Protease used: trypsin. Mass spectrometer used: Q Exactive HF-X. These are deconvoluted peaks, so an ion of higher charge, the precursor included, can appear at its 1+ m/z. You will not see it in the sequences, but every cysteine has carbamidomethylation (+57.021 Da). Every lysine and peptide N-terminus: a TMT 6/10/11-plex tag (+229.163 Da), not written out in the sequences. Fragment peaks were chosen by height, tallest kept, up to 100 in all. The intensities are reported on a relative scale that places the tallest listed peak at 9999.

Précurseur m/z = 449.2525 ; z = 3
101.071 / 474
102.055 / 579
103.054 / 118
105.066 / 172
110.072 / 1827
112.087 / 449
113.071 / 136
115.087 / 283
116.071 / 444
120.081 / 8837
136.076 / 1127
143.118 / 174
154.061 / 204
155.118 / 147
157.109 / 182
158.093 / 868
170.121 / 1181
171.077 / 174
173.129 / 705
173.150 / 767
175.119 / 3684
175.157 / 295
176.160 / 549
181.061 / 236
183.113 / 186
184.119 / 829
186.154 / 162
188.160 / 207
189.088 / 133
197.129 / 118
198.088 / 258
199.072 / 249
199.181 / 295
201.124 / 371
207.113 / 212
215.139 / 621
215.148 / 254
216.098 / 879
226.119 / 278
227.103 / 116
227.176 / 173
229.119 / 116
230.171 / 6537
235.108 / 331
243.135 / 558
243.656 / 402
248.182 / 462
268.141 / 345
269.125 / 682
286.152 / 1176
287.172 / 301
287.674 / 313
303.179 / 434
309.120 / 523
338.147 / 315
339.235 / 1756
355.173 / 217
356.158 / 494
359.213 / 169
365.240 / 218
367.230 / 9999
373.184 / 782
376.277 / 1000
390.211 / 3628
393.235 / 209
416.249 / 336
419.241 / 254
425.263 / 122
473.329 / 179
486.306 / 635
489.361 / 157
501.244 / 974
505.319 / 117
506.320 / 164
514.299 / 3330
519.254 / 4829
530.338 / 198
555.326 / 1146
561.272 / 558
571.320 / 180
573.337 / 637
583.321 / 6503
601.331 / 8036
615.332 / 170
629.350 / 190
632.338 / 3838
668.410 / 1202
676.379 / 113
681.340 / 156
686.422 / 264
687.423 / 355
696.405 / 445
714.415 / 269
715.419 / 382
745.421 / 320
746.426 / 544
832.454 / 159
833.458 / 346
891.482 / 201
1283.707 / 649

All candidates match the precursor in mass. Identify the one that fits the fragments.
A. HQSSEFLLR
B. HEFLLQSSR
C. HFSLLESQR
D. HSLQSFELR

C. The b and y ions that match come to 3 for A, 3 for B, 12 for C and 4 for D.

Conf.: 0.99
Fragment annotation: 367.230 = b1, 120.081 = immonium F, 601.331 = b3, 230.171 = tag ion, 583.321 = b3-H2O, 519.254 = y4, 632.338 = y5, 175.119 = y1, 390.211 = y3, 514.299 = b2, 110.072 = immonium H, 339.235 = a1, 286.152 = y2-NH3, 501.244 = y4-H2O, 216.098 = internal-SQ, 158.093 = y1-NH3, 184.119 = b1^2+, 373.184 = y3-NH3, 173.129 = internal-SL-CO, 573.337 = a3, 486.306 = a2, 215.139 = internal-LE-CO, 102.055 = immonium E, 243.135 = internal-LE, 101.071 = immonium Q, 112.087 = immonium R-NH3, 696.405 = b4-H2O, 303.179 = y2, 201.124 = internal-SL, 235.108 = internal-FS, 745.421 = y6, 199.181 = internal-LL-CO, 714.415 = b4, 686.422 = a4, 198.088 = internal-SQ-H2O, 207.113 = internal-FS-CO, 183.113 = internal-SL-H2O, 157.109 = y1-H2O, 227.176 = internal-LL, 832.454 = y7